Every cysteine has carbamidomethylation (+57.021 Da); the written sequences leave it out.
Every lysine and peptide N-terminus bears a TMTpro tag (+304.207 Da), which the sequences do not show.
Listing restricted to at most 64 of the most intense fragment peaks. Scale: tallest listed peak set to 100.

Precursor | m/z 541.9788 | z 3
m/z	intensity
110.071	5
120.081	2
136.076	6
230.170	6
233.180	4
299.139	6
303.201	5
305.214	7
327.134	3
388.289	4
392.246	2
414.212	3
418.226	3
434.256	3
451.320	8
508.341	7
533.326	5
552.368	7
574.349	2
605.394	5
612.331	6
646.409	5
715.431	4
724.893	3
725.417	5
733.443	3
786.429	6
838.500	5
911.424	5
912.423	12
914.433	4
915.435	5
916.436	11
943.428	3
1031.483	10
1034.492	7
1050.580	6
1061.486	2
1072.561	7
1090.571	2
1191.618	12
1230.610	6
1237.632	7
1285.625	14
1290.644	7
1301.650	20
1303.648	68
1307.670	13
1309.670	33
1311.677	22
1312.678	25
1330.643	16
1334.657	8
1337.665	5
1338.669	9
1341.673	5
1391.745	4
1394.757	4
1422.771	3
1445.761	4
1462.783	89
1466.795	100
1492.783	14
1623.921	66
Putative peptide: SGYLLPDTK + a sodium ion in place of a proton (+21.982 Da) (site open)
Assignment confidence: 0.40
Runners-up: something else (confidence 0.60)
Fragment matches: 136.076 Y immonium | 305.214 whole tag | 392.246 b(1) | 451.320 y(1) | 552.368 y(2) | 612.331 b(3) | 725.417 b(4) | 786.429 y(4) | 838.500 b(5) | 1072.561 b(7) | 1623.921 precursor

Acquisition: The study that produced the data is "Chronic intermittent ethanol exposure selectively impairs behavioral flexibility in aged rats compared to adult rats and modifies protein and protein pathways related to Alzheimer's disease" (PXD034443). Sample organism: Rattus norvegicus. Sample conditions: material: hippocampus; time: aged (70 weeks old at start); tmt mix: ethanol gavage and water gavage rats; fraction: 8. Peptides were produced with trypsin as the protease. Which instrument? Q Exactive HF.